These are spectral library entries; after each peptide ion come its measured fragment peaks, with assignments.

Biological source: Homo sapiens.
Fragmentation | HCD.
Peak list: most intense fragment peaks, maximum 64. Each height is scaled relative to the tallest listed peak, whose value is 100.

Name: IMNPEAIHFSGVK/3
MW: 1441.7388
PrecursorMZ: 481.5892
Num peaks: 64
110.07 20 immonium H
120.08 19 immonium F
124.11 7
129.10 37 y1-H2O
130.09 17 y1-NH3
136.08 25
143.12 8
147.11 26 y1
157.10 8
169.13 100
170.09 23
175.12 16
195.08 9
197.13 12
199.11 19
201.07 8
201.12 69
207.11 8
212.10 11
217.14 88 a2
218.10 26
227.10 25
229.07 7
229.12 15
245.13 22 b2
246.09 30
284.16 11
298.14 19 internal PEA
307.09 8
324.12 7
341.15 8 internal NPE
359.18 10 b3
375.24 12
377.22 8
390.24 17 y4
396.16 16
409.22 9
436.96 10
437.96 24
485.26 10 y9-H2O++
494.27 8 y9++
524.78 9
537.31 23 y5
542.79 79 y10++
548.28 7 internal PEAIH
554.31 7
561.78 7
565.32 16
577.31 47
591.30 12 y11-NH3++
599.82 19 y11++
602.36 37
608.84 26
674.36 40 y6
692.34 14
715.45 38
787.45 22 y7
820.44 12
856.47 13
858.49 47 y8
933.52 15
938.47 7
987.53 17 y9
1084.58 22 y10
Est. probability: 99%

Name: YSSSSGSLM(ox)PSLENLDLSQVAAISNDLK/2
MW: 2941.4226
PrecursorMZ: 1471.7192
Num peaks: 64
136.08 6 immonium Y
260.20 20 y2
317.11 13 internal SND
320.06 3
343.16 3 internal NLD
370.14 3
375.22 6 y3
430.19 4 internal ISND
463.75 3
466.20 3
474.21 3
489.27 5 y4
501.23 4
541.26 4 internal PSLEN
542.25 3
558.28 3 y5-H2O
570.25 4
576.21 3
576.30 100 y5
656.26 3 b7
679.31 3
689.39 31 y6
706.29 3
733.32 9
751.33 4 b8-H2O
753.31 4
760.42 47 y7
769.35 11
770.37 3
785.27 3
831.45 58 y8
833.45 4
852.37 17 b9-CH4SO
862.34 6
880.35 18
898.36 19 b9-H2O
898.54 3
916.37 14 b9
930.52 21 y9
1042.55 4
1058.58 12 y10
1133.53 4
1145.61 28 y11
1196.59 4
1197.62 4
1258.70 14 y12
1373.72 20 y13
1431.72 5
1440.19 8
1440.72 11
1454.79 3
1486.81 5 y14
1600.84 15 y15
1601.87 13
1729.89 10 y16
1730.90 12 y16 M+1
2010.04 4 y19-NH3
2027.06 33 y19
2028.04 47
2175.11 4
2240.81 6
2555.09 4
2621.15 4
2723.37 4
Est. probability: 99%

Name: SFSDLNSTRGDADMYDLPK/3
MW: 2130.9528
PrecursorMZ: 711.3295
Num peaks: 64
101.07 6
102.06 7
104.05 4 immonium M
110.07 15
120.08 50 immonium F
129.10 26 y1-H2O
130.09 13 y1-NH3
136.08 31 immonium Y
144.08 4
147.11 21 y1
157.13 5
159.08 3
162.09 10
169.10 3
173.09 4
173.13 16
175.12 12
183.15 4
185.13 5
185.17 7
187.14 6
197.13 4
199.11 5
199.18 4
201.12 13
207.11 100 a2
212.10 4
213.16 4
215.14 10
226.16 9 y2-H2O
227.10 3
235.11 18 b2
242.15 4
243.13 3
244.17 44 y2
254.15 4
267.11 3
299.14 6
349.68 7
357.25 9 y3
472.25 8
620.29 4
698.35 16
733.38 5
734.84 4 y13++
735.34 6 y13++ M+1
751.38 4
766.39 4
791.87 9 y14++
848.41 10 y15++
857.48 4
896.44 6
897.43 4
905.92 6 y16++
906.42 8 y16++ M+1
949.44 32 y17++
957.49 4
959.52 4
1059.49 4
1132.49 4
1222.56 4
1541.63 8
1542.62 6
1654.70 6
Est. probability: 99%